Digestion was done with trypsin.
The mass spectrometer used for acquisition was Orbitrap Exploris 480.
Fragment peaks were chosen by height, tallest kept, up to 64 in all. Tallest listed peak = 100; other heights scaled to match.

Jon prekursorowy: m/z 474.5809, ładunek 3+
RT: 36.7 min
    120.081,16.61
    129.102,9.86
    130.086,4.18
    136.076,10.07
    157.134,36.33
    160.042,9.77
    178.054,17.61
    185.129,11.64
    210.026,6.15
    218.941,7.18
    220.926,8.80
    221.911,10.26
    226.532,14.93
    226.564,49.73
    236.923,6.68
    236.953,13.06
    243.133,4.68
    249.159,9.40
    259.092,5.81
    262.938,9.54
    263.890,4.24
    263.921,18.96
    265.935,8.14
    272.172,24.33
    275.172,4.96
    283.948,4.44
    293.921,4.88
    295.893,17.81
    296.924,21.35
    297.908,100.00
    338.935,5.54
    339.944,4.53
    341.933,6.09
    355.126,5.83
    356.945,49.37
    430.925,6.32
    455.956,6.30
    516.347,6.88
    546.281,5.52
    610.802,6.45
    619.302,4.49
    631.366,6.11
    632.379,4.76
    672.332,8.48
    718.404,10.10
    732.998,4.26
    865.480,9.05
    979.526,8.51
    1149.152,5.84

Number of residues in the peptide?
The peptide is 13 residues long.

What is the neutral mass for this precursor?
Neutral mass: 1420.721 Da; formula: (m/z − 1.00728) × 3.

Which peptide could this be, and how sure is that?
  ALEENFSDIKGAK | 99%

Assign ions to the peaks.
275.172 is y3, 516.347 is y5, 631.366 is y6, 718.404 is y7, 865.480 is y8, 979.526 is y9, 619.302 is y11^2, 185.129 is b2, 129.102 is y1-H2O, 130.086 is y1-NH3, 546.281 is y10-NH3^2, 610.802 is y11-NH3^2, 157.134 is a2, 120.081 is F immonium

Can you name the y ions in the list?
y3, y5, y6, y7, y8, y9 and y11.

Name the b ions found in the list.
b2.

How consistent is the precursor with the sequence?
m/z (calc) = 474.5805; error = +0.7 ppm.

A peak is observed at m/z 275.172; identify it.
m/z 275.172, ion y3, the last 3 residues (GAK), charge 1+.